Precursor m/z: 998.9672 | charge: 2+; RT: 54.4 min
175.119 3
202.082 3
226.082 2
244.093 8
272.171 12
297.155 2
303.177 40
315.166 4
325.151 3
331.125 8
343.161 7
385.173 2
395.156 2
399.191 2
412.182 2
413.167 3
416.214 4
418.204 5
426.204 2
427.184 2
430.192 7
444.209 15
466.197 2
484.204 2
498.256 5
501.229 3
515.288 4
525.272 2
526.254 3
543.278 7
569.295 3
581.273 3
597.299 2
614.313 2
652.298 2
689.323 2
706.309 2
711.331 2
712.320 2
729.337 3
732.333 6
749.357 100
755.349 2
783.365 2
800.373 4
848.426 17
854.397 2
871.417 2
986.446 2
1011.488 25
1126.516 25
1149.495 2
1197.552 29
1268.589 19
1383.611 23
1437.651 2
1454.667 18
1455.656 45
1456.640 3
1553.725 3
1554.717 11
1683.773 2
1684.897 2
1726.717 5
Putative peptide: LSNEVADAADYVPAYDQR
ID confidence: 99%
Modifications: none
Formula: C86H129N23O32
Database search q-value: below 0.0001
Observed mass: 1995.920 Da
Residues the ladder does not order: L1-N3
Assignments: 175.119 (y1); 202.082 (internal SN); 226.082 (internal NE-H2O); 244.093 (internal NE); 297.155 (b3-H2O); 303.177 (y2); 315.166 (b3); 325.151 (internal NEV-H2O); 331.125 (internal SNE); 343.161 (internal NEV); 416.214 (a4); 418.204 (y3); 427.184 (b4-NH3); 430.192 (internal SNEV); 444.209 (b4); 526.254 (b5-NH3); 543.278 (b5); 581.273 (y4); 614.313 (b6); 652.298 (y5); 711.331 (b7-H2O); 712.320 (b7-NH3); 729.337 (b7); 732.333 (y6-NH3); 749.357 (y6); 800.373 (b8); 848.426 (y7); 871.417 (b9); 986.446 (b10); 1011.488 (y8); 1126.516 (y9); 1149.495 (b11); 1197.552 (y10); 1268.589 (y11); 1383.611 (y12); 1553.725 (y14)

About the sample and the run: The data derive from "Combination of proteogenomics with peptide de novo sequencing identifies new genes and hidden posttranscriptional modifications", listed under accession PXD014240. Sample source (organism): Sordaria macrospora. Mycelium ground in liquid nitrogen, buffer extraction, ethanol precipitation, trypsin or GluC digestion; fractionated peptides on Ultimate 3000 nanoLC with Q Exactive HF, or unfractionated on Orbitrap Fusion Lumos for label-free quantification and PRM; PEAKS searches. Proteolysis was carried out with trypsin.